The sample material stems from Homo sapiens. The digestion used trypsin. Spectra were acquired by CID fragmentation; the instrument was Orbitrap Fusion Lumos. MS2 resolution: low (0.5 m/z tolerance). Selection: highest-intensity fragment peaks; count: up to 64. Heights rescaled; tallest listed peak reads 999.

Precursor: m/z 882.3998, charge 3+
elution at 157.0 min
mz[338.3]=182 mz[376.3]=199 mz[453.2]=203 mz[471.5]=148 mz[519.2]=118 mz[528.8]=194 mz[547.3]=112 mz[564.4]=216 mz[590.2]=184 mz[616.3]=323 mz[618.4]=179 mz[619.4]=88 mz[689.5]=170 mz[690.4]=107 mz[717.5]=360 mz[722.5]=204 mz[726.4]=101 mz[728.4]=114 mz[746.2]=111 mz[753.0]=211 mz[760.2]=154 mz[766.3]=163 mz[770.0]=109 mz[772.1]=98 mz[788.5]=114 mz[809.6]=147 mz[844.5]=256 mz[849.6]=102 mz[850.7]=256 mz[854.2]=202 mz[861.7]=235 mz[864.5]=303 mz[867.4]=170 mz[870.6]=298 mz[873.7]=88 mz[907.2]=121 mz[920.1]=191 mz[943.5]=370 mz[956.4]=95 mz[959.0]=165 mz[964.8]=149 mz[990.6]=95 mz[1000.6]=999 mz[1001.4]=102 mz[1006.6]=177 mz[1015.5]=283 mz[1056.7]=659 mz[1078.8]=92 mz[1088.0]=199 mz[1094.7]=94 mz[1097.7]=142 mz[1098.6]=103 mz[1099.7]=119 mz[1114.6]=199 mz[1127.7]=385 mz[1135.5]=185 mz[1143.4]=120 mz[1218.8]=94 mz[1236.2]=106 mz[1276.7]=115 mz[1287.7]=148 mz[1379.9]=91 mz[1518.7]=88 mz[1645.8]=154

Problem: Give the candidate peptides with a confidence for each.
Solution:
1. [TMT6plex]-WMAPEVIAC[Carbamidomethyl]DENPDATYDYR: 99%

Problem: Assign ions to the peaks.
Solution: 338.3 [y2] | 453.2 [y3] | 547.3 [b2] | 616.3 [y4] | 618.4 [b3] | 619.4 [b3 isotope] | 717.5 [y5] | 760.2 [y12^2+] | 766.3 [b11^2+] | 788.5 [y6] | 844.5 [b5] | 943.5 [b6] | 1000.6 [y8] | 1001.4 [y8 isotope] | 1015.5 [b16^2+] | 1056.7 [b7] | 1088.0 [b17-H2O^2+] | 1114.6 [y9] | 1127.7 [b8] | 1236.2 [b19^2+] | 1287.7 [b9] | 1518.7 [y12] | 1645.8 [b12]

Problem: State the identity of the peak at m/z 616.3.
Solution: For m/z 616.3, the assignment is y4: the last 4 residues (YDYR), charge 1+.

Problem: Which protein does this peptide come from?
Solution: Misshapen-like kinase 1 (MINK1, Q8N4C8), residues 194 to 213 (other genes whose proteins hold it: 1).

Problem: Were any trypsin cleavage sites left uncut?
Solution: No.

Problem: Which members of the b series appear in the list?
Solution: b2, b3, b5, b6, b7, b8, b9, b11, b12, b16 and b19.